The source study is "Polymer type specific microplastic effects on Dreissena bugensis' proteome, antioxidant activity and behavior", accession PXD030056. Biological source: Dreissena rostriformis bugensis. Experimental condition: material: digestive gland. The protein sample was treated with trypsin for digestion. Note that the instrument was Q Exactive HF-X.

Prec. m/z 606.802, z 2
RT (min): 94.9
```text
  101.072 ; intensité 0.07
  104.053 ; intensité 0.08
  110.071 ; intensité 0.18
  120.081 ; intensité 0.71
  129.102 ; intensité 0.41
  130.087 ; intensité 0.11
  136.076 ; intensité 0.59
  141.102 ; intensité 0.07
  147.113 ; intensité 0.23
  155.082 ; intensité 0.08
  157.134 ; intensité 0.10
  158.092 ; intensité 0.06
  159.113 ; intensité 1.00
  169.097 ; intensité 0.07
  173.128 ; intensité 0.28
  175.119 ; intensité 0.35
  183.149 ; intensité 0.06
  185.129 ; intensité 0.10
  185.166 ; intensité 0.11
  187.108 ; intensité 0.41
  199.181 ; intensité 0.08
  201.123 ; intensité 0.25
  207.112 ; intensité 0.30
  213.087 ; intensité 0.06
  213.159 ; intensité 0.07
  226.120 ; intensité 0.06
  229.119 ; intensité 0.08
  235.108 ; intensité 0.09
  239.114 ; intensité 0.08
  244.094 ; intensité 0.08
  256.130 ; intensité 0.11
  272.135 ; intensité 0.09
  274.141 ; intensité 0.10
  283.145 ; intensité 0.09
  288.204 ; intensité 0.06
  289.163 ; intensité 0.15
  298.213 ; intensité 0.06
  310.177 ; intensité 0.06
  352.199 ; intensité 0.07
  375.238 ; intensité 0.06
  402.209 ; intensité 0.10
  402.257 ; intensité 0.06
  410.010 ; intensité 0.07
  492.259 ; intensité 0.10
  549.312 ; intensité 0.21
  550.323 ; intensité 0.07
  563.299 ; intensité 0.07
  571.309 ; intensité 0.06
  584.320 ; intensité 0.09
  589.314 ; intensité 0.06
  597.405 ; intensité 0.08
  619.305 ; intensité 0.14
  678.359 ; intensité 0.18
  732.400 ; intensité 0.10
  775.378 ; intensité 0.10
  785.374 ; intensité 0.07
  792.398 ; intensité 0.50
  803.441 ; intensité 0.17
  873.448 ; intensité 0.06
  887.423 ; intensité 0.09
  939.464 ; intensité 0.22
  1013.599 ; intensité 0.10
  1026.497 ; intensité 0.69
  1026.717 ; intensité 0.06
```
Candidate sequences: {"SVSFNEFINR": "99%"}
Chemical formula: C54H81N15O17; Monoisotopic mass: 1211.5935 Da; Protein: DNA topoisomerase 2 (DPMN_188826, A0A9D4IBP9); Location: 729-738
Fragment annotation:
120.081 imm(F)
158.092 y1-NH3
159.113 a2
169.097 b2-H2O
175.119 y1
187.108 b2
207.112 int. SF-CO
235.108 int. SF
244.094 int. NE
256.130 b3-H2O
272.135 y2-NH3
274.141 b3
289.163 y2
549.312 y4
563.299 y9^2
678.359 y5
775.378 y6-NH3
792.398 y6
939.464 y7
1026.497 y8